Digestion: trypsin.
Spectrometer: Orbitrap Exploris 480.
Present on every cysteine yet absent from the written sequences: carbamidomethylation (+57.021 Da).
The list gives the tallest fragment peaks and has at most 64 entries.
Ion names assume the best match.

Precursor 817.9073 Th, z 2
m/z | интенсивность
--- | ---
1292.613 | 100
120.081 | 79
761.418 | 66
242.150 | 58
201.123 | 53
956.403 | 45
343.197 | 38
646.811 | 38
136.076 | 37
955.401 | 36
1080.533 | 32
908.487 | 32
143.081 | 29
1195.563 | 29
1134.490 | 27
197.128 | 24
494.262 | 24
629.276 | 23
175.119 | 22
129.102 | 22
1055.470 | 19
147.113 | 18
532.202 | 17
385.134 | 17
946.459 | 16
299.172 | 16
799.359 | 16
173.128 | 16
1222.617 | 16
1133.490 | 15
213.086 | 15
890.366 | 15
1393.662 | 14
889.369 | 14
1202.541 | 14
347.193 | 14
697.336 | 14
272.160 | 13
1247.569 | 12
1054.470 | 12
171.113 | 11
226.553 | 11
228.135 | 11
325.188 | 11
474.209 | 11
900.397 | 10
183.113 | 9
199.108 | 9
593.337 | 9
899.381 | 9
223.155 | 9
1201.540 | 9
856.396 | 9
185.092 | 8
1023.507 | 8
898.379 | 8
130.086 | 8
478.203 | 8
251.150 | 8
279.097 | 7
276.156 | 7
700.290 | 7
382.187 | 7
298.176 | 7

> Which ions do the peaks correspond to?
m/z 147.11: y1
m/z 276.16: y2
m/z 347.19: y3
m/z 494.26: y4
m/z 761.42: y7
m/z 908.49: y8
m/z 1023.51: y9
m/z 1080.53: y10
m/z 1195.56: y11
m/z 1292.61: y12
m/z 646.81: y12²⁺
m/z 1393.66: y13
m/z 697.34: y13²⁺
m/z 143.08: b2
m/z 242.15: b3
m/z 343.20: b4
m/z 129.10: y1-H2O
m/z 130.09: y1-NH3
m/z 325.19: b4-H2O
m/z 171.11: internal AV
m/z 173.13: internal VT-CO
m/z 183.11: internal VT-H2O
m/z 185.09: internal PD-CO
m/z 199.11: internal TP
m/z 201.12: internal VT
m/z 213.09: internal PD
m/z 272.16: internal AVT
m/z 298.18: internal VTP
m/z 385.13: internal PDGD
m/z 532.20: internal PDGDF
m/z 120.08: F immonium

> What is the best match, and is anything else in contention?
  AAVTPDGDFPAVFAEK, almost certain

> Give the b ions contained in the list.
b2, b3 and b4.